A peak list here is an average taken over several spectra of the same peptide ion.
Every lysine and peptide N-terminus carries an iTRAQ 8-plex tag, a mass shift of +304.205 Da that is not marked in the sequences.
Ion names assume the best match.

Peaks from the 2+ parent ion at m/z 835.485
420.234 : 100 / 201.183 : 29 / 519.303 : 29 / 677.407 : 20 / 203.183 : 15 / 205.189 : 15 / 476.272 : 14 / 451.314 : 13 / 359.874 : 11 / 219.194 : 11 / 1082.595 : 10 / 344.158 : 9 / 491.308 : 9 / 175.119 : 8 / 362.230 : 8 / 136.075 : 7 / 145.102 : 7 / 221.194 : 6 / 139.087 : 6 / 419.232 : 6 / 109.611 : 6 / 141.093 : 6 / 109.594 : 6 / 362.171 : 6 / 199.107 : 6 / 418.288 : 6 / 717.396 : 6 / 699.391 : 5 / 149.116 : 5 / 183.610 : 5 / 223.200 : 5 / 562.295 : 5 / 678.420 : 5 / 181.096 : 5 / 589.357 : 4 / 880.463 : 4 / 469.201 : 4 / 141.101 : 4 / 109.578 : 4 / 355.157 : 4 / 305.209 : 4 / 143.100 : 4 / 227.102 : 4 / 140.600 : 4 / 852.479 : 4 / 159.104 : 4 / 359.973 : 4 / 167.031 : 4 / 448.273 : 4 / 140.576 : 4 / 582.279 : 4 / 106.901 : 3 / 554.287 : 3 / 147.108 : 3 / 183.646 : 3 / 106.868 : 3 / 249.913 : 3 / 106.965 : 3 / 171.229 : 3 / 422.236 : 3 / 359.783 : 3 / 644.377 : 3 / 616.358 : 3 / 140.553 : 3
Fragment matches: 136.075 imm. Y, 305.209 tag ion, 344.158 PTY-H2O internal, 362.171 PTY internal, 420.234 b1, 451.314 y1, 491.308 a2, 519.303 b2, 616.358 b3, 677.407 y3, 678.420 y3+i, 699.391 b4-H2O, 717.396 b4, 852.479 a5, 880.463 b5
Plausible peptides:
* DVPTYLPEK [99%]
Modified residues: only the fixed ones
Bond coverage: 7 of 8

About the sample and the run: Species sampled: Arabidopsis thaliana. Fragmentation = HCD.